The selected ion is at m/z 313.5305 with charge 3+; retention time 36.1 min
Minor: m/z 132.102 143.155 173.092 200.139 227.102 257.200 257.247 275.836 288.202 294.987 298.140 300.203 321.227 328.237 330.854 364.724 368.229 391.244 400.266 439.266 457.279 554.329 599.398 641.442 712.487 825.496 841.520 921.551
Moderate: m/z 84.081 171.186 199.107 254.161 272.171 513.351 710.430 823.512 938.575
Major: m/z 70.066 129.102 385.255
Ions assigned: 132.10 is y1 +L, 288.20 is y2 +R, 385.26 is y3 +P, 513.35 is y4 +K, 641.44 is y5 +K, 321.23 is y5(2+), 712.49 is y6 +A, 841.52 is y7 +E, 227.10 is b2 +PE, 298.14 is b3 +A, 554.33 is b5 +KK, 368.23 is y3-17, 823.51 is y7-18, 199.11 is a2, 938.58 is p, 200.14 is int AK, 254.16 is int PR, 328.24 is int AKK, 457.28 is int EAKK, 70.07 is imm. P, 84.08 is imm. K-17
Ranking:
#1 PEAKKPRL, very high, 99%
Modified residues: none; Monoisotopic mass: 937.5709 Da; Bonds covered: 7 of 7; Measured neutral mass: 937.570 Da; Residues whose order the peaks leave open: none

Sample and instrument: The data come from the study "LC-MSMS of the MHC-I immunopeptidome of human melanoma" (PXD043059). The biological material was derived from Homo sapiens. Sample details: extract: MHC class I immunoprecipitated peptides. No protease step here; the peptides were measured undigested. Instrument = orbitrap.